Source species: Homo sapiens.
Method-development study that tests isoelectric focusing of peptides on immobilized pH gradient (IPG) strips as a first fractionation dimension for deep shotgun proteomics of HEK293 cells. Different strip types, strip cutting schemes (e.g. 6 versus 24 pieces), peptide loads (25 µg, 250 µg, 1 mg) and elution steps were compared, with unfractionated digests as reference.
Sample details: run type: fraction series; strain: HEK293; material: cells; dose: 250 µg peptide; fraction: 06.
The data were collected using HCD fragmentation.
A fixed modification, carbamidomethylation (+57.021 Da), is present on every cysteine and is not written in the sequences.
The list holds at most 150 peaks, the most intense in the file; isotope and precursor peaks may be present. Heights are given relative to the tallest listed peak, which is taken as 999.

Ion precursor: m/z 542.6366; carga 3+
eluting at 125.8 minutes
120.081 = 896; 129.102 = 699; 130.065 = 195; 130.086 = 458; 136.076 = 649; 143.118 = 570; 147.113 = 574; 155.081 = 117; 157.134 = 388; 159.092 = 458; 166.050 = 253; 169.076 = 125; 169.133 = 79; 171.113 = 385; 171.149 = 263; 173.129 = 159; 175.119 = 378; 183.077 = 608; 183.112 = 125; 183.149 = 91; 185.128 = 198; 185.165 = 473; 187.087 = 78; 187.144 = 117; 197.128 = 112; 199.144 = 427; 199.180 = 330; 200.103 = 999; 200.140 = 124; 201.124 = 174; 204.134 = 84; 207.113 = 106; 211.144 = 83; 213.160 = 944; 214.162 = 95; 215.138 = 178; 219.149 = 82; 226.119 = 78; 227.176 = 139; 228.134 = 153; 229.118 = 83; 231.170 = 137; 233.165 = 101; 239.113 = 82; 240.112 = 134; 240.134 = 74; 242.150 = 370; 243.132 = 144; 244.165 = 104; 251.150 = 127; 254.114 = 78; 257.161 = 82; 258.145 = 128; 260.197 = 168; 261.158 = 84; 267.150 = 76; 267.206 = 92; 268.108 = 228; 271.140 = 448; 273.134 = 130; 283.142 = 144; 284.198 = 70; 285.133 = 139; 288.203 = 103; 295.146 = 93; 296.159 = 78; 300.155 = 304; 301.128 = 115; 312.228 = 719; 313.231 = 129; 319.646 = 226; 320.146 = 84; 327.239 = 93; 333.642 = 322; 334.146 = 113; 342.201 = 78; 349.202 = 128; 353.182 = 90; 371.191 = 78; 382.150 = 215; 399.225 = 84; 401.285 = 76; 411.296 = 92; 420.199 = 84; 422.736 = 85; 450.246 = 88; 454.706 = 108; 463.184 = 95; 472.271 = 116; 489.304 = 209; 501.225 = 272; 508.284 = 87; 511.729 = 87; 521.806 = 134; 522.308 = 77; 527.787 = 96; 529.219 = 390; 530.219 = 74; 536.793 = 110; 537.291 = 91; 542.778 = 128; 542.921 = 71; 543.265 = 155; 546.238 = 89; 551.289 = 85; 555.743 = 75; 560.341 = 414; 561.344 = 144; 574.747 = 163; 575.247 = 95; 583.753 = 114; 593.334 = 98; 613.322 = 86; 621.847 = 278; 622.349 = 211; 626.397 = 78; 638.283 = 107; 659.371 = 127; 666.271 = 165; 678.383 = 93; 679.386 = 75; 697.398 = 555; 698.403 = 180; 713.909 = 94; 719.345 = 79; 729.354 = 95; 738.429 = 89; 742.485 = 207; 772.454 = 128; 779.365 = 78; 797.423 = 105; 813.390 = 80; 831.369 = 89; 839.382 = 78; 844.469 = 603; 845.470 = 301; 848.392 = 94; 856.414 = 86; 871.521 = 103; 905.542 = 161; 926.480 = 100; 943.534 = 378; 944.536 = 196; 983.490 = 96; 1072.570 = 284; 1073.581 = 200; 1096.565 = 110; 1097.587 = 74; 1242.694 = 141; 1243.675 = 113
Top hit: AQALGLEVFHAGTALK [0.99]
Calculated monoisotopic mass: 1624.8937 Da | Explained intensity: 38% | Cleavages seen: 12 of 15 | Observed mass: 1624.888 Da | Order taken from the database: A1-Q2, G12-A14
Identified fragments:
| m/z | ion |
|---|---|
| 120.081 | immonium F |
| 129.102 | y(1)-H2O+ |
| 130.086 | y(1)-NH3+ |
| 147.113 | y(1)+ |
| 183.077 | b(2)-NH3+ |
| 200.103 | b(2)+ |
| 242.150 | ALG internal |
| 254.114 | b(3)-NH3+ |
| 260.197 | y(2)+ |
| 271.140 | b(3)+ |
| 284.198 | LGL internal |
| 300.155 | GLE internal |
| 342.201 | LEV internal |
| 349.202 | y(7)++ |
| 399.225 | GLEV internal |
| 422.736 | y(8)++ |
| 472.271 | y(9)++ |
| 489.304 | y(5)+ |
| 527.787 | y(10)-H2O++ |
| 536.793 | y(10)++ |
| 537.291 | y(10)++ M+1 |
| 560.341 | y(6)+ |
| 561.344 | y(6)+ M+1 |
| 593.334 | y(11)++ |
| 621.847 | y(12)++ |
| 622.349 | y(12)++ M+1 |
| 678.383 | y(13)++ |
| 697.398 | y(7)+ |
| 698.403 | y(7)+ M+1 |
| 713.909 | y(14)++ |
| 844.469 | y(8)+ |
| 845.470 | y(8)+ M+1 |
| 943.534 | y(9)+ |
| 944.536 | y(9)+ M+1 |
| 1072.570 | y(10)+ |
| 1073.581 | y(10)+ M+1 |
| 1242.694 | y(12)+ |